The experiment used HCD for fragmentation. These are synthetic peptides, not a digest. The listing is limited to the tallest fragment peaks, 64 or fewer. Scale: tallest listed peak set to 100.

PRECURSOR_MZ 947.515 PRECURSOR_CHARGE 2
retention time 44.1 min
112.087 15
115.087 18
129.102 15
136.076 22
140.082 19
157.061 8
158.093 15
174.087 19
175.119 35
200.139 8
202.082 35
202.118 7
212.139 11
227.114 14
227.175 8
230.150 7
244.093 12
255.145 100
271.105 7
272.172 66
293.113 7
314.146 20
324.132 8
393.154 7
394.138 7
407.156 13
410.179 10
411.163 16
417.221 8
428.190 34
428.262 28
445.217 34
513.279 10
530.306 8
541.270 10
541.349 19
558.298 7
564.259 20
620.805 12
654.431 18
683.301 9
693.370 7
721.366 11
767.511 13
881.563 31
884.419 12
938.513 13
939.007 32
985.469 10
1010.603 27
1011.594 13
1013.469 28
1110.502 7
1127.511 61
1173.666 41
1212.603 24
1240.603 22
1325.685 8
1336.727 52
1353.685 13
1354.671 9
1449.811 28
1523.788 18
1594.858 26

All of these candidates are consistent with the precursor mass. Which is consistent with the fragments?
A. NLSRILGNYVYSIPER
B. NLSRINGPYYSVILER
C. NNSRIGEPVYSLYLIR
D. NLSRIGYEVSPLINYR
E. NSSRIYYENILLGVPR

E fits best.

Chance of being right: 0.99
Peak identities:
* 175.119 = y1
* 272.172 = y2
* 428.262 = y4
* 541.349 = y5
* 654.431 = y6
* 767.511 = y7
* 881.563 = y8
* 1010.603 = y9
* 1173.666 = y10
* 1336.727 = y11
* 1449.811 = y12
* 202.082 = b2
* 445.217 = b4
* 558.298 = b5
* 721.366 = b6
* 884.419 = b7
* 1013.469 = b8
* 1127.511 = b9
* 564.259 = b9 2+
* 1240.603 = b10
* 620.805 = b10 2+
* 1353.685 = b11
* 1523.788 = b13
* 158.093 = y1-NH3
* 255.145 = y2-NH3
* 271.105 = b3-H2O
* 428.190 = b4-NH3
* 541.270 = b5-NH3
* 1110.502 = b9-NH3
* 174.087 = a2
* 417.221 = a4
* 530.306 = a5
* 693.370 = a6
* 985.469 = a8
* 1212.603 = a10
* 1325.685 = a11
* 938.513 = parent-H2O 2+
* 939.007 = parent-NH3 2+
* 227.175 = IL internal
* 244.093 = EN internal
* 293.113 = YE internal
* 407.156 = YEN internal
* 112.087 = R-NH3 immonium
* 136.076 = Y immonium